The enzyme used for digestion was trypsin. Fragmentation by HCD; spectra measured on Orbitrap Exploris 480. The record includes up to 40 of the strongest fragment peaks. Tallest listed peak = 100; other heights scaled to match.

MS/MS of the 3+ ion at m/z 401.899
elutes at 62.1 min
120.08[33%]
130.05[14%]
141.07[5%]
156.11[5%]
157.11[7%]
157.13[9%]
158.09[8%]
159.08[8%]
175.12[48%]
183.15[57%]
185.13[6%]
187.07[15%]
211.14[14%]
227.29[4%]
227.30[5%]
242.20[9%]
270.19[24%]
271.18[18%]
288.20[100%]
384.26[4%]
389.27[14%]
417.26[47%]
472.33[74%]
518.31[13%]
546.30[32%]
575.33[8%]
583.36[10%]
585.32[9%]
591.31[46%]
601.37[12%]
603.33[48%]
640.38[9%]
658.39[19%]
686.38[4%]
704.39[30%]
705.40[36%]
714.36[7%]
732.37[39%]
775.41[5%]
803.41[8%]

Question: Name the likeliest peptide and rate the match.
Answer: RIFEGEALLR (prob. 99%)

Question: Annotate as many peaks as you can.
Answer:
120.08 immonium F
157.11 y1-H2O
157.13 internal AL-CO
158.09 y1-NH3
159.08 internal EG-CO
175.12 y1
185.13 internal AL
187.07 internal EG
242.20 a2
270.19 b2
271.18 y2-NH3
288.20 y2
384.26 y3-NH3
389.27 a3
417.26 b3
472.33 y4
518.31 a4
546.30 b4
575.33 a5
583.36 y5-H2O
585.32 b5-H2O
601.37 y5
603.33 b5
640.38 y6-H2O
658.39 y6
714.36 b6-H2O
732.37 b6
775.41 a7
803.41 b7

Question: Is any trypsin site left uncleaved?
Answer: 1 altogether: after R1.